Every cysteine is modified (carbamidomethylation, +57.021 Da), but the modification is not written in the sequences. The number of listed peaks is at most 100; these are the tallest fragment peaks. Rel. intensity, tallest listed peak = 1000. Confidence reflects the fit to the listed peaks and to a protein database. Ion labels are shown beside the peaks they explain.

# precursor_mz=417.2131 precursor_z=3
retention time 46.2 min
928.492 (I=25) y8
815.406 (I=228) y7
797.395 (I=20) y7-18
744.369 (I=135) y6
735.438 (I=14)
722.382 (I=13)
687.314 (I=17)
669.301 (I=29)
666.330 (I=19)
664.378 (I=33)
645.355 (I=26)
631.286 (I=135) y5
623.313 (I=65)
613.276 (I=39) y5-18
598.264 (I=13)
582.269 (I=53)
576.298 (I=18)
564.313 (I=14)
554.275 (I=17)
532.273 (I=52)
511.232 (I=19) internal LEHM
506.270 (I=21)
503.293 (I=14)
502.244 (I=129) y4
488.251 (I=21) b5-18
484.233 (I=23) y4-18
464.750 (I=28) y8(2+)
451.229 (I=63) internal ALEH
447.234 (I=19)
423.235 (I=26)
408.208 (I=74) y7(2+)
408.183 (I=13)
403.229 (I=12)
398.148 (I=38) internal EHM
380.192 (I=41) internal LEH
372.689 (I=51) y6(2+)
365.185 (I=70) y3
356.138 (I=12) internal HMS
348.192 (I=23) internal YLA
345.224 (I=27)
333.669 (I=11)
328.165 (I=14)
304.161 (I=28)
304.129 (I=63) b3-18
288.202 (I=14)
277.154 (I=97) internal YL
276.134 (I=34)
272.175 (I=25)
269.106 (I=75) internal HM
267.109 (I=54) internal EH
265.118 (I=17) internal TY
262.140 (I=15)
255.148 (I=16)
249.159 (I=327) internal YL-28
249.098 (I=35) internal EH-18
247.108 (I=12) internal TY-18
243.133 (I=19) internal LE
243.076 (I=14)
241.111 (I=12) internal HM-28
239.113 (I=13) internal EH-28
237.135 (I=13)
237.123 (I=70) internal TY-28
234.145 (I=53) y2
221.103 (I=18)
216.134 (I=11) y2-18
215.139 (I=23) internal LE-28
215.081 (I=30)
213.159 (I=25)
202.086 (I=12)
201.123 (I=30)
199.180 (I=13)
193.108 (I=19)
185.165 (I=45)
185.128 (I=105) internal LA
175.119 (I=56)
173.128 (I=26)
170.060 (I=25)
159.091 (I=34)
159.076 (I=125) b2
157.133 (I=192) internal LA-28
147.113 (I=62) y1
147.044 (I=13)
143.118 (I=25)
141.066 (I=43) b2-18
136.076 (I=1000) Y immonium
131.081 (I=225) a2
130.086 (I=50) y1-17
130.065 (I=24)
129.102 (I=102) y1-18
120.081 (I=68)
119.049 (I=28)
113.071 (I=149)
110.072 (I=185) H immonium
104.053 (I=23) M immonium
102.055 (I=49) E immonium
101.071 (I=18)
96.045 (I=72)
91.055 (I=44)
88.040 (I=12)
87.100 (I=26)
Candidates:
#1 GTYLALEHMSK 99%
Molecular formula: C55H88N14O17S | Calculated mass: 1248.6173 Da | Mass error: +0.2 ppm | Share of listed intensity explained: 74% | Protein: 15-hydroxyprostaglandin dehydrogenase [NAD(+)] (hpgd, A0A8C4F9E4) | Neutral mass: 1248.617 Da | Stretches of unproven order: G1-T2

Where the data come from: The sample was prepared from Dicentrarchus labrax. The sample: material: liver; time: 85 days of feeding. Protein cleavage by trypsin. Note that the instrument was Q Exactive.